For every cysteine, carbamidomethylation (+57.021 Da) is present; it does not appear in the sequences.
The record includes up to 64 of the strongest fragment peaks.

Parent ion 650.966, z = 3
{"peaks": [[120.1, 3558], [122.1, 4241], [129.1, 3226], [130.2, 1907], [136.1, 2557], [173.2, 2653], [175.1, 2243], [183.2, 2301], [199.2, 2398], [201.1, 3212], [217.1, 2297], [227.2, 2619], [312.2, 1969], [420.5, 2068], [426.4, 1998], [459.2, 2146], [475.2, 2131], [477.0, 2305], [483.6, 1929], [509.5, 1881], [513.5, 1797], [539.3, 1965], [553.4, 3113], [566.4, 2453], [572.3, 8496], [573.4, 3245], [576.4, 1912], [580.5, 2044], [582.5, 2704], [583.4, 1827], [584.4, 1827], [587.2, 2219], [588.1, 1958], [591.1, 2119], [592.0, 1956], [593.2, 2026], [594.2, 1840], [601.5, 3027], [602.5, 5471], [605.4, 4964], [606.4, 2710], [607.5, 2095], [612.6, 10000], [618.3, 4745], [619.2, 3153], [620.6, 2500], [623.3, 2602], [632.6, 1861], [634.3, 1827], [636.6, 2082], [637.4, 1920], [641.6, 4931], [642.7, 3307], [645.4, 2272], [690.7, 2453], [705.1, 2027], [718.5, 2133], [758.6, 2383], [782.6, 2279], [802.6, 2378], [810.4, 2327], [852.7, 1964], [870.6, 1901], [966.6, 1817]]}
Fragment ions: 175.1 = y1 +R; 475.2 = y3 +HY; 782.6 = y6 +PLP; 582.5 = y9++ +VDS[+79.9663]; 201.1 = b2 +IS; 459.2 = b4 +EE; 870.6 = y15-H3PO4++; 183.2 = b2-H2O; 312.2 = b3-H2O; 576.4 = b10-H2O++; 758.6 = b14-H3PO4++; 173.2 = a2; 572.3 = y4 or b5; 641.6 = b12-H3PO4++ or y11-H3PO4++; 690.7 = y11++ or b12++; 618.3 = prec-H3PO4+++; 136.1 = Y immonium
Top candidate: ISEELTDVDS[+79.9663]PLPHYR
Certainty: confident
Modifications: phosphorylation on S10; Elemental formula: C82H128N21O32P; Monoisotopic mass: 1949.8772 Da; Share of listed intensity explained: 29%; Cleavages seen: 6 of 15; Source protein: Ermin (ERMN, Q8TAM6); Residues: 29-44; Measured neutral mass: 1949.876 Da

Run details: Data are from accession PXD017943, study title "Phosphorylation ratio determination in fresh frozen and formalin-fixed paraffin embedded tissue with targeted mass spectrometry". The analysed material came from Homo sapiens. Sample conditions: material: formalin-fixed paraffin-embedded brain tissue; clinical group: normal brain. Recorded on Orbitrap Fusion Lumos. Low-resolution MS/MS; allow 0.5 m/z on fragment masses.